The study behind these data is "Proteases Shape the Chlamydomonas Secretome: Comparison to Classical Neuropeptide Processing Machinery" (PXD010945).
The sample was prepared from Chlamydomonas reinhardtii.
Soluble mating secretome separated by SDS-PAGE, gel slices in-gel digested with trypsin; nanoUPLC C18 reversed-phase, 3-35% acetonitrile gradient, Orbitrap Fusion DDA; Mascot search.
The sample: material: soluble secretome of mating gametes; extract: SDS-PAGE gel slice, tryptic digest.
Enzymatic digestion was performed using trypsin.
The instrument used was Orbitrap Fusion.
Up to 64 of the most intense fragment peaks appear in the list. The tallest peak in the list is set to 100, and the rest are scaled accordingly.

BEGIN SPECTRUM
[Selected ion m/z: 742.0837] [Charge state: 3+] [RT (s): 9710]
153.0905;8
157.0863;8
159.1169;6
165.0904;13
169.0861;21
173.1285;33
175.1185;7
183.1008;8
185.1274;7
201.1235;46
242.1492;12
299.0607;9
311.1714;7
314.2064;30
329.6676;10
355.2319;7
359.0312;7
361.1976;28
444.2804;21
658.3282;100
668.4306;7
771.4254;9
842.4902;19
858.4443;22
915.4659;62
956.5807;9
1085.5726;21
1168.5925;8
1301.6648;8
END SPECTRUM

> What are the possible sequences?
SLLIGALLAAESGLGSLPAEWR
ID confidence: almost certain, 99%

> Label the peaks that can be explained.
ion	m/z
y5+	658.33
y8+	915.47
b2+	201.12
a2+	173.13
b3+	314.21
y2+	361.20
y7+	858.44
y10+	1085.57
IGA internal	242.15
y5++	329.67
LIGA internal	355.23
y1+	175.12
AL internal	185.13
b7+	668.43